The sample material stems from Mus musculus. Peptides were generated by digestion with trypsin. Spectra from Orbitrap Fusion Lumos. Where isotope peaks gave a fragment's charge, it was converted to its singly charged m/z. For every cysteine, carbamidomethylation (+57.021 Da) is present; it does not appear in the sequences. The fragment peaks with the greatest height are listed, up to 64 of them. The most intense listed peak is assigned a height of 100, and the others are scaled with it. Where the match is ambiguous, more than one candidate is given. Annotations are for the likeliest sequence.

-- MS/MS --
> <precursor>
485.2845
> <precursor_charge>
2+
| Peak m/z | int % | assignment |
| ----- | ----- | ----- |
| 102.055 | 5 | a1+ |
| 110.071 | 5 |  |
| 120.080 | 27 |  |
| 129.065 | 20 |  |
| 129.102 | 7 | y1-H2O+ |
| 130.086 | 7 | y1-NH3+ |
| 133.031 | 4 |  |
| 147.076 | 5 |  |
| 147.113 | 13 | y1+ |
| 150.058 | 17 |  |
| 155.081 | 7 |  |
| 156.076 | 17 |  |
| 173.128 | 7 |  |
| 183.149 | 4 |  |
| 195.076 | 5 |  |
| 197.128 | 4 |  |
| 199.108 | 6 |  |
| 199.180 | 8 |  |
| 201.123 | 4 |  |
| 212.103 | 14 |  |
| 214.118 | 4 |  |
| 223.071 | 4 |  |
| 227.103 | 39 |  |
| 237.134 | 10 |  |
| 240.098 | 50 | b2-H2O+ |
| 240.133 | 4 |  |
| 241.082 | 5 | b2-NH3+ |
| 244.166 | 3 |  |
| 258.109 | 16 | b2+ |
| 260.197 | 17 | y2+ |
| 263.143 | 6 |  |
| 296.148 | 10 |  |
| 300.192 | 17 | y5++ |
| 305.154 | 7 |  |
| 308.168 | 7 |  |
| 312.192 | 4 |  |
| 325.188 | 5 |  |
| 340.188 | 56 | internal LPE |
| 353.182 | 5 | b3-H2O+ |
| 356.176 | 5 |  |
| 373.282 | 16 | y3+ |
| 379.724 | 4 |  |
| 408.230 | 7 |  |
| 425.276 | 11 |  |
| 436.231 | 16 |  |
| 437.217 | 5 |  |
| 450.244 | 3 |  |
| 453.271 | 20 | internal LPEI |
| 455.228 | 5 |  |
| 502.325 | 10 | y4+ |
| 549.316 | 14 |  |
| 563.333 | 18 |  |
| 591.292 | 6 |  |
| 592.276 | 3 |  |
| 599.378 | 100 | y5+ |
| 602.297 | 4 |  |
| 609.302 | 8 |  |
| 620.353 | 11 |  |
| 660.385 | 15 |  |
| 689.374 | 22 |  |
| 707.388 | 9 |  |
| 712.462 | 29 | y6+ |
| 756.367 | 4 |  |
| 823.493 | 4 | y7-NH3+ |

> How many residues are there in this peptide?
Residues: 8.

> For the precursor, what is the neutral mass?
First m/z − 1.00728, then × 2: 968.554 Da.

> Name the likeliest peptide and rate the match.
EQLPEILK
Assignment confidence: 0.99
Runners-up: none in contention

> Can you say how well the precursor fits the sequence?
Since the calculated m/z is 485.2844, the error works out to +0.2 ppm.

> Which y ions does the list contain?
y1, y2, y3, y4, y5 and y6.

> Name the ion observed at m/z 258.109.
m/z 258.109 is due to b2+, that is, the first 2 residues (EQ), charge 1+.

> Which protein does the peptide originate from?
Melanoma-associated antigen B4 (Mageb4, A2A9R3), residues 147 to 154.